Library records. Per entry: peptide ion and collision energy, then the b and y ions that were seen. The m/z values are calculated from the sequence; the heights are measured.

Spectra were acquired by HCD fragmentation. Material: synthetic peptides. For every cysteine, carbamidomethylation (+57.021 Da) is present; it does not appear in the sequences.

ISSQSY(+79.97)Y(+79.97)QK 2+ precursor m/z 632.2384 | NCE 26
147.11 8 y(1)
201.12 41 b(2)
275.17 3 y(2)
288.16 4 b(3)
416.21 13 b(4)
488.66 23 y(6)^2
518.20 15 y(3)
532.18 95 y(7)^2
575.70 57 y(8)^2
761.23 25 y(4)
848.26 100 y(5)
1063.35 72 y(7)
1150.39 60 y(8)

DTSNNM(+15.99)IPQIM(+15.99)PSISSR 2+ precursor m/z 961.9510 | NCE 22
175.12 2 y(1)
262.15 3 y(2)
349.18 17 y(3)
462.27 2 y(4)
532.20 3 b(5)
549.30 1 y(5)
566.29 2 y(10)^2
646.35 50 y(6)
679.24 14 b(6)
753.38 3 y(13)^2
792.32 42 b(7)
793.39 23 y(7)
810.40 2 y(14)^2
853.91 5 y(15)^2
906.47 6 y(8)
1017.43 2 b(9)
1034.53 2 y(9)
1130.51 8 b(10)
1131.58 100 y(10)
1244.67 5 y(11)
1277.55 9 b(11)

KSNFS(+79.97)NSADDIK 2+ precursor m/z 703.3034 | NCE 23
147.11 27 y(1)
216.13 6 b(2)
260.20 100 y(2)
330.18 7 b(3)
375.22 20 y(3)
477.25 9 b(4)
490.25 5 y(4)
561.29 16 y(5)
929.36 16 y(8)
1031.38 18 b(9)
1076.43 9 y(9)
1146.41 92 b(10)
1190.47 9 y(10)
1259.49 31 b(11)
1277.50 23 y(11)

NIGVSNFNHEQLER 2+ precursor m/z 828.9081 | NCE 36
175.12 33 y(1)
228.13 100 b(2)
285.16 57 b(3)
304.16 7 y(2)
384.22 5 b(4)
417.25 6 y(3)
463.23 5 y(7)^2
545.30 25 y(4)
593.78 7 y(9)^2
637.30 10 y(10)^2
674.35 24 y(5)
715.34 15 y(12)^2
811.41 32 y(6)
925.45 33 y(7)
1072.52 21 y(8)
1186.56 11 y(9)
1273.59 66 y(10)
1372.66 9 y(11)
1429.68 43 y(12)

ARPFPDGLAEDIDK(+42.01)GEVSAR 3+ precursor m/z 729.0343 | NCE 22
175.12 7 y(1)
228.15 8 b(2)
246.16 10 y(2)
333.19 48 y(3)
394.72 9 y(7)^2
427.73 17 b(8)^2
432.26 27 y(4)
452.23 22 y(8)^2
463.25 21 b(9)^2
472.27 8 b(4)
508.77 16 y(9)^2
527.77 17 b(10)^2
561.30 16 y(5)
566.29 10 y(10)^2
585.28 69 b(11)^2
618.32 100 y(6)
630.81 9 y(11)^2
641.82 28 b(12)^2
666.33 12 y(12)^2
684.35 11 b(6)
699.34 23 b(13)^2
741.37 14 b(7)
784.39 68 b(14)^2
788.43 30 y(7)
812.90 15 b(15)^2
854.45 26 b(8)
857.42 11 y(16)^2
877.42 50 b(16)^2
903.45 91 y(8)
925.49 19 b(9)
926.96 46 b(17)^2
970.47 10 b(18)^2
979.48 15 y(18)^2
1016.54 21 y(9)
1054.53 12 b(10)
1131.56 25 y(10)
1169.56 45 b(11)
1260.61 13 y(11)
1282.64 12 b(12)
1331.64 4 y(12)
1397.67 4 b(13)

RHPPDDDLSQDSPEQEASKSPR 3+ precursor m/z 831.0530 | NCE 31
272.17 21 y(2)
294.17 86 b(2)
359.20 43 y(3)
417.18 36 b(7)^2
451.74 14 y(8)^2
473.72 14 b(8)^2
487.30 14 y(4)
517.24 14 b(9)^2
564.79 100 y(10)^2
574.33 36 y(5)
581.27 14 b(10)^2
603.30 21 b(5)
608.30 57 y(11)^2
638.78 57 b(11)^2
645.37 43 y(6)
665.82 14 y(12)^2
682.30 43 b(12)^2
718.33 14 b(6)
774.41 36 y(7)
795.34 14 b(14)^2
833.35 50 b(7)
859.37 14 b(15)^2
902.47 43 y(8)
946.44 29 b(8)
959.41 7 b(17)^2
1031.51 21 y(9)
1033.47 14 b(9)
1099.50 29 y(20)^2
1128.56 100 y(10)
1161.53 14 b(10)
1215.60 36 y(11)
1276.56 36 b(11)
1330.62 21 y(12)
1363.59 29 b(12)

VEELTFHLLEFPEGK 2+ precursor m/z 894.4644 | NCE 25
147.11 6 y(1)
204.13 38 y(2)
229.12 19 b(2)
333.18 6 y(3)
358.16 30 b(3)
430.23 100 y(4)
471.24 10 b(4)
535.29 4 y(9)^2
572.29 9 b(5)
577.30 60 y(5)
608.82 4 y(10)^2
659.35 9 y(11)^2
706.34 20 y(6)
715.89 17 y(12)^2
719.36 5 b(6)
780.41 39 y(13)^2
819.42 28 y(7)
821.41 2 b(14)^2
844.93 13 y(14)^2
856.42 22 b(7)
932.51 25 y(8)
969.50 22 b(8)
1069.57 36 y(9)
1082.59 18 b(9)
1211.63 42 b(10)
1216.64 23 y(10)
1317.68 20 y(11)
1358.70 41 b(11)
1430.77 4 y(12)
1455.75 1 b(12)
1559.81 4 y(13)
1584.79 10 b(13)
1641.82 2 b(14)

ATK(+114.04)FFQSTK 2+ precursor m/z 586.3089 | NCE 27
147.11 10 y(1)
173.09 13 b(2)
248.16 9 y(2)
335.19 30 y(3)
415.23 25 b(3)
463.25 19 y(4)
500.27 83 y(7)^2
550.79 55 y(8)^2
562.30 10 b(4)
610.32 44 y(5)
709.37 6 b(5)
757.39 100 y(6)
837.43 7 b(6)
924.46 2 b(7)
999.53 35 y(7)
1025.51 3 b(8)
1100.57 1 y(8)

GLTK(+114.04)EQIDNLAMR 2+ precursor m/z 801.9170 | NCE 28
171.11 8 b(2)
175.12 18 y(1)
272.16 6 b(3)
306.16 18 y(2)
377.20 31 y(3)
490.28 10 y(4)
514.30 15 b(4)
604.32 26 y(5)
643.34 22 b(5)
666.34 56 y(10)^2
716.86 70 y(11)^2
719.35 65 y(6)
771.40 13 b(6)
773.41 22 y(12)^2
832.43 48 y(7)
884.48 15 b(7)
960.49 88 y(8)
999.51 7 b(8)
1089.54 100 y(9)
1226.64 6 b(10)
1331.67 13 y(10)
1428.72 5 b(12)

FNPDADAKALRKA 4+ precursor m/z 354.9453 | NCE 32
218.15 7 y(2)
244.17 4 y(4)^2
253.17 27 y(7)^3
262.12 14 b(2)
279.69 16 y(5)^2
343.74 24 y(6)^2
374.25 9 y(3)
379.26 32 y(7)^2
385.89 8 y(11)^3
436.77 15 y(8)^2
472.29 12 y(9)^2
487.34 40 y(4)
529.80 26 y(10)^2
558.37 100 y(5)
578.33 3 y(11)^2
686.47 17 y(6)
757.50 9 y(7)
872.53 5 y(8)

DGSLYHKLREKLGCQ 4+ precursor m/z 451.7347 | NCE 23
147.08 11 y(1)
173.06 7 b(2)
477.92 11 y(11)^3
515.62 14 y(12)^3
544.63 54 y(13)^3
553.29 14 b(14)^3
563.63 100 y(14)^3
566.32 7 y(9)^2